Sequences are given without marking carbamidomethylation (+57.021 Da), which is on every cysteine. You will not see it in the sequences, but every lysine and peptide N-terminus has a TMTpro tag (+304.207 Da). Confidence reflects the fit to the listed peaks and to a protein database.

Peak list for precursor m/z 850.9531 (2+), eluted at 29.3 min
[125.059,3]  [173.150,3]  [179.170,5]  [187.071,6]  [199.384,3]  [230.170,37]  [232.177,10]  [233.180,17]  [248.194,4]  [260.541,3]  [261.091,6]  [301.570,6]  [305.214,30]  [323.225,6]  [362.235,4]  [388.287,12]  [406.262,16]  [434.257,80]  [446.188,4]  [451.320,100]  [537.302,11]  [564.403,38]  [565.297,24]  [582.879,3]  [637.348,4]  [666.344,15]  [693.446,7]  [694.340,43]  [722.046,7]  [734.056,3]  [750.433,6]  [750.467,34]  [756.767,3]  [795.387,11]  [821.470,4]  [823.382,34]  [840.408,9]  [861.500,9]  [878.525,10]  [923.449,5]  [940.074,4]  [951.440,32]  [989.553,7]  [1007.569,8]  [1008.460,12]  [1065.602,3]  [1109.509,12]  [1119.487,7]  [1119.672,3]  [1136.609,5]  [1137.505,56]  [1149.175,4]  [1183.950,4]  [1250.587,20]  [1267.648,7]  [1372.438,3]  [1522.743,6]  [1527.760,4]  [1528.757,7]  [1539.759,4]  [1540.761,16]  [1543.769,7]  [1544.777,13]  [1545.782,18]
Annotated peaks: int. GE at 187.071 | int. ME at 261.091 | whole tag at 305.214 | a_1 at 406.262 | b_1 at 434.257 | y_1 at 451.320 | a_2 at 537.302 | y_2 at 564.403 | b_2 at 565.297 | a_3 at 666.344 | y_3 at 693.446 | b_3 at 694.340 | y_4 at 750.467 | a_4 at 795.387 | b_4 at 823.382 | y_5-NH3 at 861.500 | y_5 at 878.525 | a_5 at 923.449 | b_5 at 951.440 | y_6-H2O at 989.553 | y_6 at 1007.569 | b_6 at 1008.460 | a_7 at 1109.509 | b_7-H2O at 1119.487 | y_7 at 1136.609 | b_7 at 1137.505 | b_8 at 1250.587 | y_8 at 1267.648
Top hit: EMEEQGEIK
Conf.: almost certain, 99%
Formula: C60[13C]14H123N13[15N]4O25S; Mass error: -1.8 ppm; Bond coverage: 8 of 8; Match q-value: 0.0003; Taxon: Rattus norvegicus; Observed mass: 1699.892 Da; Residues the ladder does not order: none

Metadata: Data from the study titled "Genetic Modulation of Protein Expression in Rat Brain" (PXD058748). This one is from Rattus norvegicus. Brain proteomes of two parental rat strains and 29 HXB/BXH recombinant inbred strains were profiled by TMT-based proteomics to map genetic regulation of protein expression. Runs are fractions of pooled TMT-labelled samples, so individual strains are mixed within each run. The sample: material: whole brain. Digestion was done with trypsin. MS/MS on Orbitrap Fusion, fragmentation by HCD.